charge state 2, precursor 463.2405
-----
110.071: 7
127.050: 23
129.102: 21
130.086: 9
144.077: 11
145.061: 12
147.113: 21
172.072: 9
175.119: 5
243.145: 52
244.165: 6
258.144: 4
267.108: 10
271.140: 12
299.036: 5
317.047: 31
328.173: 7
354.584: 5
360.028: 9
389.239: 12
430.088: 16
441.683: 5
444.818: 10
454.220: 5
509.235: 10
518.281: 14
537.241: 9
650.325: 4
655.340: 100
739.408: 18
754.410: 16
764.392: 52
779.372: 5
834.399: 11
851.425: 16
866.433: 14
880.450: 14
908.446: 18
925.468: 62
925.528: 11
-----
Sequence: (cam)-NVHELEK 85% / other 15%
Modifications: carbamidomethylation on the N-terminus; Molecular formula: C39H64N12O14; Monoisotopic mass: 924.4665 Da; Matched intensity: 58%; Order not shown by the fragments: none
What each peak is:
-----
110.071: 7 imm(H)
127.050: 23 none
129.102: 21 y1-H2O
130.086: 9 y1-NH3
144.077: 11 a1
145.061: 12 none
147.113: 21 y1
172.072: 9 b1
175.119: 5 none
243.145: 52 a2
244.165: 6 none
258.144: 4 y2-H2O
267.108: 10 internal-HE
271.140: 12 b2
299.036: 5 none
317.047: 31 none
328.173: 7 y5(2+)
354.584: 5 none
360.028: 9 none
389.239: 12 y3
430.088: 16 none
441.683: 5 none
444.818: 10 none
454.220: 5 none
509.235: 10 internal-HELE
518.281: 14 y4
537.241: 9 b4
650.325: 4 b5
655.340: 100 y5
739.408: 18 none
754.410: 16 y6
764.392: 52 none
779.372: 5 b6
834.399: 11 none
851.425: 16 none
866.433: 14 none
880.450: 14 none
908.446: 18 none
925.468: 62 prec
925.528: 11 none
-----

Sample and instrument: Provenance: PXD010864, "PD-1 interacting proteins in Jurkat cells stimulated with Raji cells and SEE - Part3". This one is from Homo sapiens. Sample details: strain: Jurkat T cells with Raji B cells; material: cell lysate; extract: Strep-Tactin affinity purification of PD-1 complexes. The protease here was trypsin. Measured on Orbitrap Fusion Lumos. Fragments with a clear isotope pattern were recalculated as singly charged ions.